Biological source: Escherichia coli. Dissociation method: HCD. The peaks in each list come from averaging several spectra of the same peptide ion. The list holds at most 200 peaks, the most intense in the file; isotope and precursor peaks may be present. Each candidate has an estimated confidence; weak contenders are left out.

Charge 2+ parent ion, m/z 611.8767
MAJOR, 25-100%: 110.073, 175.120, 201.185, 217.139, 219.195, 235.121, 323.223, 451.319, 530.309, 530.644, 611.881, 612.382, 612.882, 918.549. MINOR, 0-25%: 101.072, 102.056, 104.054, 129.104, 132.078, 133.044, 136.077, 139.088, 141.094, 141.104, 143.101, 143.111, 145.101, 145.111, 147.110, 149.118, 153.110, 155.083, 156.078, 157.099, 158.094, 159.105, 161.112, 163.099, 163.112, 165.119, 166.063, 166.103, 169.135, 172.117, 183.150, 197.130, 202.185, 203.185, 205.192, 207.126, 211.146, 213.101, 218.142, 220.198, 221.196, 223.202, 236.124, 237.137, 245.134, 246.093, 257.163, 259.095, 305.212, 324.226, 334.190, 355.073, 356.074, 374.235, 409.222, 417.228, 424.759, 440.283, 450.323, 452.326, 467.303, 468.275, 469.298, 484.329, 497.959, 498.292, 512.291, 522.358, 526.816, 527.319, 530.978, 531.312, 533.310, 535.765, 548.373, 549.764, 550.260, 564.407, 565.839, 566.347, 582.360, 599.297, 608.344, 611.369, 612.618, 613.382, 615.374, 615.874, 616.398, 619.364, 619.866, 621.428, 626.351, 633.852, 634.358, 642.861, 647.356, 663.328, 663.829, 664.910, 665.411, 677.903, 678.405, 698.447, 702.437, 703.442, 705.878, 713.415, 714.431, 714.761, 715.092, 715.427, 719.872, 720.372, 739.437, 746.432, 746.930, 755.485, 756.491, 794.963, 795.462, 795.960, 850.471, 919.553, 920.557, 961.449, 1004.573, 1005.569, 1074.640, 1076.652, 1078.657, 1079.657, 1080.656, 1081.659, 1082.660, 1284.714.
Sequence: [iTRAQ8plex]-YGTLPLVR
Confidence in the match: 0.90
Modified residues: an iTRAQ 8-plex tag on the N-terminus; Elemental formula: C50[13C]7H95N14[15N]O14; Calculated monoisotopic mass: 1221.7388 Da; Share of listed intensity explained: 22%; Bond coverage: 4 of 7; Protein: Glycogen synthase (glgA, P0A6U8); Taxon: Escherichia coli; Order taken from the database: G2-T3, P5-V7
Peak assignments:
136.08,imm(Y)
158.09,y1-NH3
175.12,y1
257.16,y2-NH3
305.21,tag ion
440.28,a1
467.30,y4-NH3
468.28,b1
484.33,y4
608.34,b3-H2O
611.88,precursor++
612.38,precursor++ isotope
612.88,precursor++ 2nd isotope
613.38,precursor++ 3rd isotope
626.35,b3
739.44,b4
755.49,y7
756.49,y7 isotope